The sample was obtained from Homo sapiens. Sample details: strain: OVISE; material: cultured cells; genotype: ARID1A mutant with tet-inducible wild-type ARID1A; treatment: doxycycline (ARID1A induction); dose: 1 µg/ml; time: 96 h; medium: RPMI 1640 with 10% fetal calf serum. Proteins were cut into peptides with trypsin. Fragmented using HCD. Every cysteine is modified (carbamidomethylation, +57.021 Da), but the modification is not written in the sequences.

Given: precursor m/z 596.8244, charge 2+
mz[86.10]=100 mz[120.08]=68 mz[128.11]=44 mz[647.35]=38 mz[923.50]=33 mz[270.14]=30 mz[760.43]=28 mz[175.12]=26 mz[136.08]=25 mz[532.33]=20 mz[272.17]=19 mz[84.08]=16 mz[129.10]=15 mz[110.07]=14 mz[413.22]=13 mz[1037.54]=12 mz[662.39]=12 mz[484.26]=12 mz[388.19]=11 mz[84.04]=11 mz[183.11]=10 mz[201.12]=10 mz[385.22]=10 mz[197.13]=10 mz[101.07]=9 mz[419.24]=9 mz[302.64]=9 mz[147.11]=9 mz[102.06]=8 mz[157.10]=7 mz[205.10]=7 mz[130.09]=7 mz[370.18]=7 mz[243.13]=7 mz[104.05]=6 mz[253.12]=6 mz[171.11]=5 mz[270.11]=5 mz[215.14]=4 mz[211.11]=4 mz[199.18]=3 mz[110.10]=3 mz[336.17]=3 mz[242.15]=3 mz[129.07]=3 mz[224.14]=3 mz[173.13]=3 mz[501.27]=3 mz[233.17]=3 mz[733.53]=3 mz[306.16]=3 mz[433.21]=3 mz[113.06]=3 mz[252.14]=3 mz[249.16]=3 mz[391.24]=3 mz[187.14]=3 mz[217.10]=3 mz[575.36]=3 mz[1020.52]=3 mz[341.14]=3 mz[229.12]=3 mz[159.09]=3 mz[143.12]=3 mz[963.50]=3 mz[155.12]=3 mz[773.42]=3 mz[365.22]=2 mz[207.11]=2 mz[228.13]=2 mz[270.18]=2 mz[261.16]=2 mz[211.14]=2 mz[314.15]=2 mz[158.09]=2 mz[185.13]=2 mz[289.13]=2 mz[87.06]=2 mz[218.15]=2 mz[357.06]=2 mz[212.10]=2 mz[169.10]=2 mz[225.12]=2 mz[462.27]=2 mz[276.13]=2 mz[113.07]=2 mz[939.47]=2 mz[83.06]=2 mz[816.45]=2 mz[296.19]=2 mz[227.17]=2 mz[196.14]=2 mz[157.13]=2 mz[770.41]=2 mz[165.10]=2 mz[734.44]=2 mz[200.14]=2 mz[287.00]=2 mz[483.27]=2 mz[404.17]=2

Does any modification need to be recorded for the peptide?
Yes: acetylation on the N-terminus.

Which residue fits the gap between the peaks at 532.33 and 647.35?
Gap 115.02: aspartate (D), residue mass 115.03.

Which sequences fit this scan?
#1 (ac)-LNYLDILMR (almost certain, 99%)

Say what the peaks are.
175.12 → y1
306.16 → y2
419.24 → y3
532.33 → y4
647.35 → y5
760.43 → y6
923.50 → y7
1037.54 → y8
270.14 → b2
433.21 → b3
158.09 → y1-NH3
289.13 → y2-NH3
1020.52 → y8-NH3
252.14 → b2-H2O
253.12 → b2-NH3
128.11 → a1
242.15 → a2
199.18 → internal IL-CO
201.12 → internal LD-CO
227.17 → internal IL
229.12 → internal LD
86.10 → L/I immonium
87.06 → N immonium
104.05 → M immonium
136.08 → Y immonium

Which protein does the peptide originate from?
Integrin alpha-6 (ITGA6, P23229), residues 1007 to 1015.

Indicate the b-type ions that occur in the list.
b2 and b3.